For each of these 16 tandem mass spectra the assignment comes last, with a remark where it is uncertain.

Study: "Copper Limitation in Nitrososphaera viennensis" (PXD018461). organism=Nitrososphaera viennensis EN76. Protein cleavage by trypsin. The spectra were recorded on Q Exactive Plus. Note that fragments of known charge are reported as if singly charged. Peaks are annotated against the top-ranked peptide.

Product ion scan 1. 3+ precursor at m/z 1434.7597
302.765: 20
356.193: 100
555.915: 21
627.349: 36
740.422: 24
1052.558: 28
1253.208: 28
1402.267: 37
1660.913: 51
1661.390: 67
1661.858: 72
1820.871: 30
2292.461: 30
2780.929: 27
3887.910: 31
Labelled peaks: 356.19 = b3 +IQN, 627.35 = b6 +LTG, 740.42 = b7 +L
Proposed peptide: IQNLTGLQDPYEEPLSPDLIVYTAKETIEESTNKILVK, toss-up, 60%
Observed mass: 4301.257 Da

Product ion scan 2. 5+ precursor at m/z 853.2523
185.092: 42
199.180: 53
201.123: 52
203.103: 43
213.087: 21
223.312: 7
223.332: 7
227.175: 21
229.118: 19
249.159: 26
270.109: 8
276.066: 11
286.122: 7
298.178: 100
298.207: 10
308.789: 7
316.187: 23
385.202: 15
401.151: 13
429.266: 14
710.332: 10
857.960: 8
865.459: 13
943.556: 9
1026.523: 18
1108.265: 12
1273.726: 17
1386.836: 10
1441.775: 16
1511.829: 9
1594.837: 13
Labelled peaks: 943.56 = y8, 1273.73 = y12, 203.10 = b2 +TT, 316.19 = b3 +I, 429.27 = b4 +I, 185.09 = b2-H2O, 298.18 = b3-H2O, 270.11 = DPG internal, 286.12 = PGM internal, 401.15 = DPGM internal
Proposed peptide: TTIILDPGMVGLLC(cam)HEAVGHTVEADFVLSGSVVKDRLGQK, toss-up, 60%
Observed mass: 4261.225 Da

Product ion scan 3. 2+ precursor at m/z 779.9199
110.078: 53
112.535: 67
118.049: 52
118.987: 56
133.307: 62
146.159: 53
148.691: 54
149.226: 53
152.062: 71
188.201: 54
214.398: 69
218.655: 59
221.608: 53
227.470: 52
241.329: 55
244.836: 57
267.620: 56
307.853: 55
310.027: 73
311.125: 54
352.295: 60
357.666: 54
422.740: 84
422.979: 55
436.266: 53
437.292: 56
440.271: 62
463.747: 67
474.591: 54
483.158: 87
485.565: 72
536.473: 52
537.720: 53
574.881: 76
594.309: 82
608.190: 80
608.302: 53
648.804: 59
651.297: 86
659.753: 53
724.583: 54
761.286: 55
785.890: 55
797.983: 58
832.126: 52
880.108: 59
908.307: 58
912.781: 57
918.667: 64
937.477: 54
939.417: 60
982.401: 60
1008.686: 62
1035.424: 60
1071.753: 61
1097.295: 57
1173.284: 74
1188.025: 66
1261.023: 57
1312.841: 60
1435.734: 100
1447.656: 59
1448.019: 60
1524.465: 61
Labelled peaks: nothing assigned
Proposed peptide: not identified
Observed mass: 1557.825 Da

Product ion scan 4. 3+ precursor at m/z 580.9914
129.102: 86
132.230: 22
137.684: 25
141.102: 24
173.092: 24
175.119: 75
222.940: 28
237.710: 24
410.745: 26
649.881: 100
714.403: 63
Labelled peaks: 175.12 = y1 +R, 649.88 = y11++, 714.40 = y12++ +E, 173.09 = a2
Proposed peptide: EALELQNRLVSEAIR, toss-up, 60%
Observed mass: 1739.952 Da

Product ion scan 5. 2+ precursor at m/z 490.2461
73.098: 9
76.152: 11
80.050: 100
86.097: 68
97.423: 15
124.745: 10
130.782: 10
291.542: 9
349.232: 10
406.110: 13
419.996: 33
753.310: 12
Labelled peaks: 753.31 = y6, 86.10 = immonium L/I
Proposed peptide: ILADDYNR, toss-up, 60%
Observed mass: 978.478 Da

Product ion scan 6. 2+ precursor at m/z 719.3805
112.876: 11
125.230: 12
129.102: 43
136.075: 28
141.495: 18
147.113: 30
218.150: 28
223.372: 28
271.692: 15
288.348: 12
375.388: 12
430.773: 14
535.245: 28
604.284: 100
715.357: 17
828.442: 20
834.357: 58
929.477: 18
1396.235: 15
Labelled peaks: 147.11 = y1 +K, 218.15 = y2 +A, 715.36 = b7, 828.44 = b8 +I, 129.10 = y1-H2O, 136.08 = immonium Y
Proposed peptide: RAGADMIITYQAK, very likely, 90%
Explained intensity: 33%
Organism: Nitrososphaera viennensis
Observed mass: 1436.746 Da
Residues the ladder does not order: R1-I7, T9-Q11

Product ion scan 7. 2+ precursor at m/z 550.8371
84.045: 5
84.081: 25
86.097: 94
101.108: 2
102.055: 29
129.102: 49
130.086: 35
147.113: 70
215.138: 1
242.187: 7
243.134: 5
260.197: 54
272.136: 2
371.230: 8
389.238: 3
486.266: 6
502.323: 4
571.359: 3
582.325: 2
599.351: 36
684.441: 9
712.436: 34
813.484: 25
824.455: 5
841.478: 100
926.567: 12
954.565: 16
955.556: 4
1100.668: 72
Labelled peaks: 147.11 = y1 +K, 260.20 = y2 +L, 841.48 = b7, 954.57 = b8 +L, 129.10 = y1-H2O, 130.09 = y1-NH3, 242.19 = y2-H2O, 955.56 = y8-NH3, 824.46 = b7-NH3, 101.11 = a1, 813.48 = a7, 926.57 = a8, 1100.67 = precursor, 84.05 = immonium E-H2O, 84.08 = immonium K-NH3, 86.10 = immonium L/I, 102.06 = immonium E
Proposed peptide: KENLDKLLK, long shot, 30%
Observed mass: 1099.660 Da

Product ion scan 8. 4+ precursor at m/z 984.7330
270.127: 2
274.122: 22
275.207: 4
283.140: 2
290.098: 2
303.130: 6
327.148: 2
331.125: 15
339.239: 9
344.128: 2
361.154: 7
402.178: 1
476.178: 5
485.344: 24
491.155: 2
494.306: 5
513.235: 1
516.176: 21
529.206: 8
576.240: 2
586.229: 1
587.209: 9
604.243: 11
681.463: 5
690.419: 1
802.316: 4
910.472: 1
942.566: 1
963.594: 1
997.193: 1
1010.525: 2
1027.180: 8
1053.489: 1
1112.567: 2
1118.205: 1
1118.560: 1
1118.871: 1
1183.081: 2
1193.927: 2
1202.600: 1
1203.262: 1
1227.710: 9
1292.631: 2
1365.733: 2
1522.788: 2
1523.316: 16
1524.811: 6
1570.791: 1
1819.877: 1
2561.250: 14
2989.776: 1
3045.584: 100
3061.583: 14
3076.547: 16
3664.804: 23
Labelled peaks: 275.21 = y2 +KK, 485.34 = y4 +PL, 681.46 = y6 +PV, 963.59 = y9 +PGQ, 1227.71 = y11 +YT, 274.12 = b2 +C(cam)I, 361.15 = b3 +S, 476.18 = b4 +D, 604.24 = b6 +GA, 586.23 = b6-H2O, 576.24 = a6, 283.14 = PGQ internal, 331.13 = SDGA internal, 339.24 = PLK internal, 344.13 = PMD internal, 402.18 = GAC(cam)I internal
Proposed peptide: C(cam)ISDGAC(cam)IGVC(cam)PTK(ac)AIFWMRPMDYTPGQPVPLKK, very likely, 90%
Explained intensity: 29%
Organism: Nitrososphaera viennensis
Observed mass: 3934.903 Da
Residues the ladder does not order: C1-I2, G5-A6, C7-D23, Y24-T25, P26-Q28, P29-V30, P31-L32

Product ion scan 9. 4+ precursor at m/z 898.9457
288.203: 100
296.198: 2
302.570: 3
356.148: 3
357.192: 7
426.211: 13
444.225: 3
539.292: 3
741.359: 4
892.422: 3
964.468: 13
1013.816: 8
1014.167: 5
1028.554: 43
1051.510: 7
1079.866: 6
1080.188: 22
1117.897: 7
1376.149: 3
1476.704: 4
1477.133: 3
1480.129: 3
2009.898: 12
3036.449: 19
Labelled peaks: nothing assigned
Proposed peptide: unassigned
Observed mass: 3591.754 Da

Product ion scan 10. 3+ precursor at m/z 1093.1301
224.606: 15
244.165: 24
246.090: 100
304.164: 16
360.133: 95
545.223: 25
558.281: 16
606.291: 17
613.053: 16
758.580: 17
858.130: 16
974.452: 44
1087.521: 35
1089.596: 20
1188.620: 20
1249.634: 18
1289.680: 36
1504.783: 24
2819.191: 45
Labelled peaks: nothing assigned
Proposed peptide: unknown
Observed mass: 3276.368 Da

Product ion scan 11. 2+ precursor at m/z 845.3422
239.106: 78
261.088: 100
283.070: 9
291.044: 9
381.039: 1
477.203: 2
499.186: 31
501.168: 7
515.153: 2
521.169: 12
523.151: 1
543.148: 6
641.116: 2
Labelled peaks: nothing assigned
Proposed peptide: no peptide assigned
Observed mass: 1688.670 Da

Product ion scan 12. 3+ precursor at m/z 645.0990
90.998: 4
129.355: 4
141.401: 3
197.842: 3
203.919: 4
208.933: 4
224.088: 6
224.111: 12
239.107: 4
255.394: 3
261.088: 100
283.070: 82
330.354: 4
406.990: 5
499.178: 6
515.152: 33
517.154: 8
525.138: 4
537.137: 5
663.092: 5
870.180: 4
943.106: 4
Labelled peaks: nothing assigned
Proposed peptide: no reliable match
Observed mass: 1932.275 Da

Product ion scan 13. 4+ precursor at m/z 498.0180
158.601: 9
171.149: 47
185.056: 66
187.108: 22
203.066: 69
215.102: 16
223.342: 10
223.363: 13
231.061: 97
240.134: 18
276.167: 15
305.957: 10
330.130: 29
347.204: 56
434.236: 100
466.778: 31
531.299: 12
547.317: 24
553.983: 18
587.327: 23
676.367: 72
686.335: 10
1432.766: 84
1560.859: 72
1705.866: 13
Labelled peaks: nothing assigned
Proposed peptide: unassigned
Observed mass: 1988.043 Da

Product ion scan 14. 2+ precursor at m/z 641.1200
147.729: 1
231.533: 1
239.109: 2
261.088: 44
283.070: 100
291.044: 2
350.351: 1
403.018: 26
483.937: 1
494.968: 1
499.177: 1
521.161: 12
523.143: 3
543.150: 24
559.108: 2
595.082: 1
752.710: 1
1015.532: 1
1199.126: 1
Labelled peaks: nothing assigned
Proposed peptide: no peptide assigned
Observed mass: 1280.225 Da

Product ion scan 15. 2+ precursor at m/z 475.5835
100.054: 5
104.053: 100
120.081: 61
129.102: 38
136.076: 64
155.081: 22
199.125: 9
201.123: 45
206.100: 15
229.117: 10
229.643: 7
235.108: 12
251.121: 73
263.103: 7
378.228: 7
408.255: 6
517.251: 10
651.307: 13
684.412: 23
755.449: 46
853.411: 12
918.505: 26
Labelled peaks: nothing assigned
Proposed peptide: no confident match
Observed mass: 949.152 Da

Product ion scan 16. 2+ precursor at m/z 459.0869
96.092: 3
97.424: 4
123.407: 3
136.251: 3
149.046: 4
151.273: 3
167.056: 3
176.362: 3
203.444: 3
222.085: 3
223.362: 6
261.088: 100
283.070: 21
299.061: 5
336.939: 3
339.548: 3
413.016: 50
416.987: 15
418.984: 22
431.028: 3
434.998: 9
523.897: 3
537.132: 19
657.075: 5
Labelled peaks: nothing assigned
Proposed peptide: unknown
Observed mass: 916.159 Da